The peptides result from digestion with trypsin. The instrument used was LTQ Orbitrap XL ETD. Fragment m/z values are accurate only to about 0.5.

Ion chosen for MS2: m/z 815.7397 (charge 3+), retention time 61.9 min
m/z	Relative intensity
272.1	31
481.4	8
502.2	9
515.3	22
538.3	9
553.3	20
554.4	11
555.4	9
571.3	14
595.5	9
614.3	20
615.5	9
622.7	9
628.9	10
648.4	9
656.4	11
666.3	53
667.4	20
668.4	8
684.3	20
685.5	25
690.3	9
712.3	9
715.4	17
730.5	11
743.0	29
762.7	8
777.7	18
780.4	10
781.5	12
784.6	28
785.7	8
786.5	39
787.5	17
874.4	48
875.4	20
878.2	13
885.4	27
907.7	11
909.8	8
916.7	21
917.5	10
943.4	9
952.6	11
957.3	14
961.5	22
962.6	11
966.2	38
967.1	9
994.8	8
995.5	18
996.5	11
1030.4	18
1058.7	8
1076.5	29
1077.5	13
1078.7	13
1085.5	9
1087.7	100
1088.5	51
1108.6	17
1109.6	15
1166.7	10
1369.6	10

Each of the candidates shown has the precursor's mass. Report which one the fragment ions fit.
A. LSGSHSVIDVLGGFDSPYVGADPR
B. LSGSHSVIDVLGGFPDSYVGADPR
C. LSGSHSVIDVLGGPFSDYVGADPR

LSGSHSVIDVLGGFDSPYVGADPR, candidate A.

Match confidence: confident
Ion assignments: 272.1 = y2, 481.4 = y9^2+, 515.3 = y5, 614.3 = y6, 615.5 = y6 isotope, 685.5 = b14^2+, 743.0 = b15^2+, 781.5 = b8, 786.5 = b16^2+, 874.4 = y8, 875.4 = y8 isotope, 916.7 = b18^2+, 961.5 = y9, 962.6 = y9 isotope, 966.2 = b19^2+, 994.8 = b20^2+, 995.5 = b10, 996.5 = b10 isotope, 1058.7 = y10-18, 1076.5 = y10, 1077.5 = y10 isotope, 1078.7 = b22-18^2+, 1087.7 = b22^2+, 1108.6 = b11, 1109.6 = b11 isotope, 1166.7 = y23^2+, 1369.6 = b14